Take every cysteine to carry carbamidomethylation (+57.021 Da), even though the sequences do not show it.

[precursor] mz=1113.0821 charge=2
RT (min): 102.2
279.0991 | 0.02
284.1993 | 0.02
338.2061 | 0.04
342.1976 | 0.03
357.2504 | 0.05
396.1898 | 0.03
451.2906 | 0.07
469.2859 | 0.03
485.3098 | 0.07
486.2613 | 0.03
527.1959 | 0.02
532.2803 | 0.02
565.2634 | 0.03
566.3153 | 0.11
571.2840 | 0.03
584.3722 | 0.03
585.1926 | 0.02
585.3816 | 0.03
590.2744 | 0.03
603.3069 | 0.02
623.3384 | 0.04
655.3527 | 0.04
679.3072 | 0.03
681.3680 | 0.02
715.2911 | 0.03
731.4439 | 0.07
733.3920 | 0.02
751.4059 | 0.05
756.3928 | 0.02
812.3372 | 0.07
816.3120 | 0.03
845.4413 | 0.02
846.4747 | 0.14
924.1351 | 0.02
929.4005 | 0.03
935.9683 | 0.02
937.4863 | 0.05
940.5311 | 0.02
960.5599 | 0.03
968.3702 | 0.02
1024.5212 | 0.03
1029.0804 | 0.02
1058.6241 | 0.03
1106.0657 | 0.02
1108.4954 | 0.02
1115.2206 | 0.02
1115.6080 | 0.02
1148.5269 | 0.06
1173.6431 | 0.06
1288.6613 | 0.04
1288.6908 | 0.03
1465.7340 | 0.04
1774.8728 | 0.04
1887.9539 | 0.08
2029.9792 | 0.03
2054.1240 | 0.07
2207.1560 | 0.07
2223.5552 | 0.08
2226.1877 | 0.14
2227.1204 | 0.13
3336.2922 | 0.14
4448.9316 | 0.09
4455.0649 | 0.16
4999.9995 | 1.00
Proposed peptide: [Gln->pyro-Glu]-QLILDGQWDDVIDFVQPLK (0.99)
PTMs: cyclisation to pyroglutamate on the N-terminus | Elemental formula: C104H157N23O31 | Calculated monoisotopic mass: 2224.1416 Da | Error: +3.6 ppm | Intensity explained: 25% | Observed mass: 2224.150 Da
Peak labels: 846.4747: y7, 566.3153: b5, 1887.9539: y16, 451.2906: b4, 731.4439: y6, 485.3098: y4, 1173.6431: y10, 357.2504: y3, 937.4863: b8, 751.4059: b7, 623.3384: b6, 338.2061: b3, 1774.8728: y15, 1058.6241: y9, 584.3722: y5, 1288.6908: y11, 733.3920: b7-H2O, 935.9683: y16-NH3 2+

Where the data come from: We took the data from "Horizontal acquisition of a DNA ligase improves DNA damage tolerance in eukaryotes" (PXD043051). This one is from Adineta vaga. Experimental condition: material: whole animal soluble protein extract. The proteins had been digested by trypsin. Data acquired on timsTOF Pro.